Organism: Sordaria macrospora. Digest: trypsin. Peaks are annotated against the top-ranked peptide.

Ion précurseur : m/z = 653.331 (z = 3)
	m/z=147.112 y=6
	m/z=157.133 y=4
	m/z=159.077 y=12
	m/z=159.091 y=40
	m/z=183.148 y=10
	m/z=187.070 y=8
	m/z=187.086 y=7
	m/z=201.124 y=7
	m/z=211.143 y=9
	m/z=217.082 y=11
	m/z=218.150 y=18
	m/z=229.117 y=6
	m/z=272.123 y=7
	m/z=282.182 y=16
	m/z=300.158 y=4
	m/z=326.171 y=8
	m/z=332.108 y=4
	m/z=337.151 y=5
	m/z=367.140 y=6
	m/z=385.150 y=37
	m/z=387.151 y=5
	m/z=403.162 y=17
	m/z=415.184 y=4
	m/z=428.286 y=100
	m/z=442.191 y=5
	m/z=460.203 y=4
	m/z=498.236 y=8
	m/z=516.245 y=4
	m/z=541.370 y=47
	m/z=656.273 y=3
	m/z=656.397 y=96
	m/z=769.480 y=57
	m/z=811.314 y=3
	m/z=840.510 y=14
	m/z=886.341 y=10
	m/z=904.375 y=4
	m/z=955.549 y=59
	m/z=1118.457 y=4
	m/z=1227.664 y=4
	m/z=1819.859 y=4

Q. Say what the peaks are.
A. [(147.11, "y1 +K"), (218.15, "y2 +A"), (428.29, "y4 +PL"), (541.37, "y5 +L"), (656.40, "y6 +D"), (769.48, "y7 +L"), (840.51, "y8 +A"), (955.55, "y9 +D"), (217.08, "b2 +ES"), (403.16, "b3 +W"), (516.25, "b4 +L"), (904.38, "b8"), (1118.46, "b10 +VD"), (201.12, "y2-NH3"), (385.15, "b3-H2O"), (498.24, "b4-H2O"), (159.08, "int DA-CO"), (183.15, "int LP-CO"), (187.07, "int DA"), (211.14, "int LP"), (229.12, "int LD"), (272.12, "int DGV"), (282.18, "int PLA"), (300.16, "int DAL"), (326.17, "int DLP"), (332.11, "int SED"), (387.15, "int DGVD"), (415.18, "int DALD"), (159.09, "immonium W")]

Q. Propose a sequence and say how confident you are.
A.
1) ESWLSEDGVDALDLPLAK (firm, 99%)

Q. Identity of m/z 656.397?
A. At m/z 656.397: y6, corresponding to the last 6 residues (DLPLAK), charge 1+.

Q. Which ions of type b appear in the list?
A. b2, b3, b4, b8 and b10.

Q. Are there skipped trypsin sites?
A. No, none.

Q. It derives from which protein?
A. pyridoxal kinase (SMACR_04882, A0A8S8ZXR6), residues 299 to 316.